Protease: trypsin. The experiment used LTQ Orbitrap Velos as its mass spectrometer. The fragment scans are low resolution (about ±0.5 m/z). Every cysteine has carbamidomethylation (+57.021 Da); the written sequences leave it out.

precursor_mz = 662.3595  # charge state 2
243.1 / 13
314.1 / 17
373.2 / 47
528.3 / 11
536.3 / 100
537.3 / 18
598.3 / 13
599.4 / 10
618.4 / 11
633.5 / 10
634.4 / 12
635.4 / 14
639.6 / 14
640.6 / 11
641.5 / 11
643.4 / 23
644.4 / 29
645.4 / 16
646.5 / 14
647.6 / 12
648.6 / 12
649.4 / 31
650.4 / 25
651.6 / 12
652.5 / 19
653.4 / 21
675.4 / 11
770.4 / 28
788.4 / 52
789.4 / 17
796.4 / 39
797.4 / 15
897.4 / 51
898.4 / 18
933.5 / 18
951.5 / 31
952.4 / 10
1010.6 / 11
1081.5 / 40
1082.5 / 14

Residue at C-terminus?
Lysine, written K.

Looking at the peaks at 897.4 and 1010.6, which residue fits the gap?
Gap 113.2: leucine or isoleucine (L/I), residue mass 113.1.

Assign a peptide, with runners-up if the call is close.
LEALTFLYPEK (confident)

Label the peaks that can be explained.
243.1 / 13 b2
314.1 / 17 b3
373.2 / 47 y3
528.3 / 11 b5
536.3 / 100 y4
537.3 / 18 y4 isotope
598.3 / 13 ?
599.4 / 10 ?
618.4 / 11 ?
633.5 / 10 ?
634.4 / 12 ?
635.4 / 14 ?
639.6 / 14 ?
640.6 / 11 ?
641.5 / 11 ?
643.4 / 23 ?
644.4 / 29 ?
645.4 / 16 ?
646.5 / 14 ?
647.6 / 12 ?
648.6 / 12 ?
649.4 / 31 y5
650.4 / 25 ?
651.6 / 12 ?
652.5 / 19 ?
653.4 / 21 precursor-H2O^2
675.4 / 11 b6
770.4 / 28 b7-H2O
788.4 / 52 b7
789.4 / 17 b7 isotope
796.4 / 39 y6
797.4 / 15 y6 isotope
897.4 / 51 y7
898.4 / 18 y7 isotope
933.5 / 18 b8-H2O
951.5 / 31 b8
952.4 / 10 b8 isotope
1010.6 / 11 y8
1081.5 / 40 y9
1082.5 / 14 y9 isotope